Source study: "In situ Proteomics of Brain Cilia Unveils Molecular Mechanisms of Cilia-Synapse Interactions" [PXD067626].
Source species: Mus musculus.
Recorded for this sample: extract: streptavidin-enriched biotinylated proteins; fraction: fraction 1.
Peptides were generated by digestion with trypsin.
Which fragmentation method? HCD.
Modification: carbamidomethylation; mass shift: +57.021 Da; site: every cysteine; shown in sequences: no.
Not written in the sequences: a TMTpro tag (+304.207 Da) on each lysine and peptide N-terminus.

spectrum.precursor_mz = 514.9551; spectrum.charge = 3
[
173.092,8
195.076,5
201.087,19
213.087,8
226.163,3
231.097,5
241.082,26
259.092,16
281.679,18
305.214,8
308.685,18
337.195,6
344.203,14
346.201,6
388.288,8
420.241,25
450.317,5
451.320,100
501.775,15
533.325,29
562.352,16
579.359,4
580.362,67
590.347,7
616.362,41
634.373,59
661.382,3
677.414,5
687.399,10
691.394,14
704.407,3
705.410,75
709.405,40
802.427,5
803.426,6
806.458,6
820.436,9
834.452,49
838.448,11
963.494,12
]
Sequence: DITAEEEK, 0.99
Elemental formula: C54[13C]14H113N11[15N]4O24 | Precursor error: +0.0 ppm | Backbone bonds with an ion: 7 of 7 | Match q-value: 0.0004 | Protein's organism: Mus musculus | Precursor neutral mass: 1541.843 Da
Peak identities:
451.320 y1+
705.410 b4+
580.362 y2+
634.373 b3+
834.452 b5+
616.362 b3-H2O+
709.405 y3+
533.325 b2+
241.082 int. EE-H2O
420.241 b1+
201.087 int. AE
281.679 y2-H2O++
259.092 int. EE
562.352 y2-H2O+
691.394 y3-H2O+
963.494 b6+
838.448 y4+
687.399 b4-H2O+
820.436 y4-H2O+
173.092 int. TA
305.214 cleaved tag
346.201 y3-H2O++
806.458 a5+
231.097 int. EE-CO
677.414 a4+
226.163 y1++